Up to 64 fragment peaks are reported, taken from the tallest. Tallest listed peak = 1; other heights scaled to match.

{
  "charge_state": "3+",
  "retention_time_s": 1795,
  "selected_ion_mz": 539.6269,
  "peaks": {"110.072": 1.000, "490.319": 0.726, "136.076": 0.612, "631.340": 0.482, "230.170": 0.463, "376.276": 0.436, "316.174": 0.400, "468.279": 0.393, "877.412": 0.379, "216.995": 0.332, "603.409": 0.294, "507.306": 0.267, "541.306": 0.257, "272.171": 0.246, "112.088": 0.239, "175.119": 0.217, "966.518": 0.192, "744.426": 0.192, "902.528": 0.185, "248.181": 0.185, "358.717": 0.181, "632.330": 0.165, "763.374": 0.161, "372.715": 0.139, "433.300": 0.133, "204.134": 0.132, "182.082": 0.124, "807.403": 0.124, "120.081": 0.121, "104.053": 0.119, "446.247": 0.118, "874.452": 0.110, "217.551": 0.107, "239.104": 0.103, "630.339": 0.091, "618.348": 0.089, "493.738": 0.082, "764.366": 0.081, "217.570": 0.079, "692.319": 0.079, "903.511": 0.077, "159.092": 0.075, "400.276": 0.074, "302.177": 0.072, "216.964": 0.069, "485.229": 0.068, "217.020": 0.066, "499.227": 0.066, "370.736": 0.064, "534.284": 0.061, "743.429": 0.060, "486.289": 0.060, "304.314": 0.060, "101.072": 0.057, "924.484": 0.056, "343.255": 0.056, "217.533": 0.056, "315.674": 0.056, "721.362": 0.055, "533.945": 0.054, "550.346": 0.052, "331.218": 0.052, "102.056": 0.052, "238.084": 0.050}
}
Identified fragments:
mz,ion
102.056,imm(E)
104.053,imm(M)
110.072,imm(H)
159.092,imm(W)
230.170,cleaved tag
370.736,y4²⁺
376.276,y1
446.247,b2
490.319,y2
499.227,b6-NH3²⁺
533.945,p-NH3³⁺
534.284,p-NH3³⁺ iso1
603.409,y3
632.330,b3
763.374,b4
877.412,b5
ID: (tmt)-SEWMNHINK(tmt)
Probability: 99%
Close rivals: none
Mods: a TMT 6/10/11-plex tag on the N-terminus and a TMT 6/10/11-plex tag on K9 | Formula: C66[13C]8H115N17[15N]2O19S | Precursor mass error: +2.6 ppm | Matched intensity: 37% | Protein match: Pleckstrin homology domain-containing family F member 2 (Plekhf2, B1WBV4) | Taxon: Rattus norvegicus | Residues whose order the peaks leave open: S1-E2

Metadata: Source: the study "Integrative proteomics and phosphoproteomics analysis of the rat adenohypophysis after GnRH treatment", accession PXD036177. Organism of origin: Rattus norvegicus. Recorded for this sample: material: adenohypophysis; multiplexed conditions: negative control and GnRH (gonadorelin) treated. The protease here was trypsin. Measured on Q Exactive HF (HCD).